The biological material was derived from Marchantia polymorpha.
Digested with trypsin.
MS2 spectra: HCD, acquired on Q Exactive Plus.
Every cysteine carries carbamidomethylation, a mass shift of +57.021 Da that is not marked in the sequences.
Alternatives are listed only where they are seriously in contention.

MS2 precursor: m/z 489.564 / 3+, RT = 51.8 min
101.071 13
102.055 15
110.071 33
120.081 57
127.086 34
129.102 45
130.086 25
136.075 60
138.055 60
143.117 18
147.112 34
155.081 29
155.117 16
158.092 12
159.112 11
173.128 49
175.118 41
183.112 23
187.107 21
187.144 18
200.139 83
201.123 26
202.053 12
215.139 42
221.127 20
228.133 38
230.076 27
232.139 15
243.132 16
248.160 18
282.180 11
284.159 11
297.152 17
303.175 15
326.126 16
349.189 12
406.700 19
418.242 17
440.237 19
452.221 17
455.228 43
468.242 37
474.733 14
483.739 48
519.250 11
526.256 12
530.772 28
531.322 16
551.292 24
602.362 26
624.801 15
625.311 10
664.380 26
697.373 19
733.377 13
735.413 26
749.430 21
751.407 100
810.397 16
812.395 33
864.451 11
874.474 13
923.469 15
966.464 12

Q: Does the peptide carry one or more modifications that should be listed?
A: Yes. What should be reported: oxidation on M2.

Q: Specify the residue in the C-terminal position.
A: That is lysine (K).

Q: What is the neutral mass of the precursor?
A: The calculation (m/z − 1.00728) × 3 returns 1465.670 Da.

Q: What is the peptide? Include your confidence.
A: {"AM(ox)GMHLDNLGYTK": "probable, 95%"}

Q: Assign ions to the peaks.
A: y1 147.112; y2 248.160; y4 468.242; y7 810.397; y8 923.469; y9 2+ 530.772; y11 2+ 624.801; y1-H2O 129.102; y1-NH3 130.086; b2-CH4SO 155.081; immonium H 110.071; immonium Y 136.075

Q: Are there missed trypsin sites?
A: Missed cleavages: none.